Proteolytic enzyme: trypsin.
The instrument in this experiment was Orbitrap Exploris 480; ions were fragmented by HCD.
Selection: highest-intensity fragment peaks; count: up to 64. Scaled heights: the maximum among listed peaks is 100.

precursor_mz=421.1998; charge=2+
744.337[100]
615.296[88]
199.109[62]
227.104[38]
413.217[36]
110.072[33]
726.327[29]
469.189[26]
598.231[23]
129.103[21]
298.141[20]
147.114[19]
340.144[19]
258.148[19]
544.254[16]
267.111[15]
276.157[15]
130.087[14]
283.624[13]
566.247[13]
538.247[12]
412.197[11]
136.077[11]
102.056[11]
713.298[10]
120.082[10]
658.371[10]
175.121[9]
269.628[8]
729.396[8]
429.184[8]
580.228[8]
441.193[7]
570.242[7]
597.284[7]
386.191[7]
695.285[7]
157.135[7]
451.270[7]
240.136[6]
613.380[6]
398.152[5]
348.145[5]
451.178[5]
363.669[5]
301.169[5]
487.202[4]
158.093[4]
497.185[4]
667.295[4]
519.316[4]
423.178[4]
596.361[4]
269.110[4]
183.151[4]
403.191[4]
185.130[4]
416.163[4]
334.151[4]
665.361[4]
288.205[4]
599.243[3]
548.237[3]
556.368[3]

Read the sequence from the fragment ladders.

Precursor neutral mass is 840.385 Da (m/z 421.1998, charge state 2+).

Series: y; read from: C-terminus; start: water plus a proton (19.018):
y1 147.114: +128.096 = K
y2 276.157: +129.043 = E
y3 413.217: +137.060 = H
y4 544.254: +131.037 = M
y5 615.296: +71.042 = A
y6 744.337: +129.041 = E
End of the y ladder to MH+: 97.06 = P

b series from the N-terminal end, starting value H+ (1.007):
b2 227.104: +226.097 = a gap that could be E + P
b3 298.141: +71.037 = A
b4 429.184: +131.043 = M
b5 566.247: +137.063 = H
b6 695.285: +129.038 = E
Gap between the last b ion and the whole peptide (MH+, less water): 128.10 = K

The assignment is PEAMHEK, and calculation gives its mass as 840.380 Da.

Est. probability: 0.99
Fragment matches: 744.337 -> y6, 615.296 -> y5, 199.109 -> a2, 227.104 -> b2, 413.217 -> y3, 110.072 -> imm H, 726.327 -> y6-H2O, 469.189 -> EAMH internal, 129.103 -> y1-H2O, 298.141 -> b3, 147.114 -> y1, 340.144 -> AMH internal, 258.148 -> y2-H2O, 544.254 -> y4, 267.111 -> HE internal, 276.157 -> y2, 130.087 -> y1-NH3, 283.624 -> b5++, 566.247 -> b5, 538.247 -> a5, 412.197 -> precursor-H2O++, 102.056 -> imm E, 429.184 -> b4, 597.284 -> y5-H2O, 695.285 -> b6, 398.152 -> MHE internal, 348.145 -> b6++, 363.669 -> y6-H2O++, 269.110 -> MH internal, 548.237 -> b5-H2O